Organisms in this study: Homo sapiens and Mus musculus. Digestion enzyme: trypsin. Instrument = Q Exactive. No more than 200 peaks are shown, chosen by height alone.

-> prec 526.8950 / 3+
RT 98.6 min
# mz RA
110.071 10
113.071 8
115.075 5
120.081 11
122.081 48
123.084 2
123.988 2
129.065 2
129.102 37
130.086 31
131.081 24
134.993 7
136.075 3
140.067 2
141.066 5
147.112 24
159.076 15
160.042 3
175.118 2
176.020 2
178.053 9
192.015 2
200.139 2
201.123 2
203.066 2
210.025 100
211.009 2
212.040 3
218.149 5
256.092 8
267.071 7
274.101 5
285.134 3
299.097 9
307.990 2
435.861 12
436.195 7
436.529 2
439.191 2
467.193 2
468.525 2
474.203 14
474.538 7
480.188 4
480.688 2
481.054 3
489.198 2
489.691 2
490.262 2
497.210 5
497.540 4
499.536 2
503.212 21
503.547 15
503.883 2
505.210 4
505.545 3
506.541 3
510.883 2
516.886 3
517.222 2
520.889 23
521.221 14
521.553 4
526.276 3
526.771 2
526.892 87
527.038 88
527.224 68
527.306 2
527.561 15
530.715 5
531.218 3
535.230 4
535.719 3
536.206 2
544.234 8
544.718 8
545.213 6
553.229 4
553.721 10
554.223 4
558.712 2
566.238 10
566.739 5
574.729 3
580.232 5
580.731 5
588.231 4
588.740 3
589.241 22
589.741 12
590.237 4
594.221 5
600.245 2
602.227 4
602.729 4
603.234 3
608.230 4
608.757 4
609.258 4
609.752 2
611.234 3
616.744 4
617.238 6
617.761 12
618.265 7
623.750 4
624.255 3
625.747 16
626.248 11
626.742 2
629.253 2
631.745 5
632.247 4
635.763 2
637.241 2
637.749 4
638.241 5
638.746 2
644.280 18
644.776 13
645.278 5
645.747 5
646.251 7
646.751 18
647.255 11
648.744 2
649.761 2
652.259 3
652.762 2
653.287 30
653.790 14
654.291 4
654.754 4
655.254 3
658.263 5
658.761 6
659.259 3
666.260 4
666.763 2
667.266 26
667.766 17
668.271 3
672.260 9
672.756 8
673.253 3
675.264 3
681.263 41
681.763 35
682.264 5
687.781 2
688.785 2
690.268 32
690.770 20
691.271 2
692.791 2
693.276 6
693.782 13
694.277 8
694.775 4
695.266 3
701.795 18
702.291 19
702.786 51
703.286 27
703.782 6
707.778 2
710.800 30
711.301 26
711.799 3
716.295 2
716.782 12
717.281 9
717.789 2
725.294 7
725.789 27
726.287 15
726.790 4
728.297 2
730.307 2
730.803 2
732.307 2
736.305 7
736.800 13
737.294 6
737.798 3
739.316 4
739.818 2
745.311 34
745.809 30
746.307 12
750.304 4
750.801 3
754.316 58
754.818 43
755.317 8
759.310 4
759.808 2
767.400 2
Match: unknown
Precursor neutral mass: 1577.663 Da